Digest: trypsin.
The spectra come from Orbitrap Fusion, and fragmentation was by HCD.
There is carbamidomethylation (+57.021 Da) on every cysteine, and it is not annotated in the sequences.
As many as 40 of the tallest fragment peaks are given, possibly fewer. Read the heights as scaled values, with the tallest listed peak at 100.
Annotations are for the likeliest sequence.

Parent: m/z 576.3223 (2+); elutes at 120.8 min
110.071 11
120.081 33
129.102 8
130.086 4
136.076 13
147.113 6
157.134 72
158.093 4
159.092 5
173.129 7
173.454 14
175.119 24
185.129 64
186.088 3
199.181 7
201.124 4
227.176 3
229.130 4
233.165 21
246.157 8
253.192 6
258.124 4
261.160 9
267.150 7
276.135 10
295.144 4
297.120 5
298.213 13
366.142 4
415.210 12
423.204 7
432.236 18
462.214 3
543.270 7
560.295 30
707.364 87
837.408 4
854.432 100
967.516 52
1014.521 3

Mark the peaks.
y1+ +R (175.119), y2+ +A (246.157), y3+ +W (432.236), y4+ +Q (560.295), y5+ +F (707.364), y6+ +F (854.432), y7+ +L (967.516), b2+ +AL (185.129), b3+ +L (298.213), y1-NH3+ (158.093), y2-NH3+ (229.130), y3-NH3+ (415.210), y4-NH3+ (543.270), y6-NH3+ (837.408), a2+ (157.134), internal LL-CO (199.181), internal LL (227.176), internal LF-CO (233.165), internal WA (258.124), internal LF (261.160), internal FF-CO (267.150), internal FQ (276.135), internal FF (295.144), internal FFQ (423.204), internal FQW (462.214), imm. F (120.081), imm. W (159.092)

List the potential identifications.
ALLFFQWAR
Match probability: 0.99

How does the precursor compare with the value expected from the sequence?
The expected m/z is 576.3217, making the error +1.1 ppm.